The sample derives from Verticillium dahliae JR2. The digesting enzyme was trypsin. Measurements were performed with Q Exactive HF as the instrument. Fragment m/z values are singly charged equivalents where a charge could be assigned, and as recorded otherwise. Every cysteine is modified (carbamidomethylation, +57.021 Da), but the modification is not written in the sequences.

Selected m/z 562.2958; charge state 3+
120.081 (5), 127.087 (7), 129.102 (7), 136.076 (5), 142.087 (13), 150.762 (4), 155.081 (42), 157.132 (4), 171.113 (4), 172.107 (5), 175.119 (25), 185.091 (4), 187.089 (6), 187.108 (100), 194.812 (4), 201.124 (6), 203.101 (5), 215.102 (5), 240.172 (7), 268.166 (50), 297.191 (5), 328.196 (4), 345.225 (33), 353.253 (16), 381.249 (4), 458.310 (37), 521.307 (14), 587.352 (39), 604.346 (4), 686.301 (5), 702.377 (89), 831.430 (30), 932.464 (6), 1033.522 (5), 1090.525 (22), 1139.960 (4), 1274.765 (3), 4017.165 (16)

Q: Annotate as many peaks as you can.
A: 175.12 -> y1, 345.23 -> y3, 458.31 -> y4, 587.35 -> y5, 702.38 -> y6, 831.43 -> y7, 932.46 -> y8, 1033.52 -> y9, 1090.53 -> y10, 215.10 -> b2, 328.20 -> y3-NH3, 187.11 -> a2, 127.09 -> int(PG-CO), 155.08 -> int(PG), 171.11 -> int(GL), 185.09 -> int(TT-H2O), 203.10 -> int(TT), 268.17 -> int(PGL), 381.25 -> int(PGLL)

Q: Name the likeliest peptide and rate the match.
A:
* DVPGLLGTTEN[+0.9840]ELGIR 0.99

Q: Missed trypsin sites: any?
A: Missed cleavages: none.

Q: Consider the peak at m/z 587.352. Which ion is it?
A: m/z 587.352 is labelled y5, which refers to the last 5 residues (ELGIR), charge 1+.

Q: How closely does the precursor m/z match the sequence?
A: We calculate m/z 562.2966, so the error is -1.4 ppm.

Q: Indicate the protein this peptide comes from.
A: Formate dehydrogenase (BJF96_g1329, A0AA44WQ41), residues 17 to 32 (not unique: other genes encoding it, 1).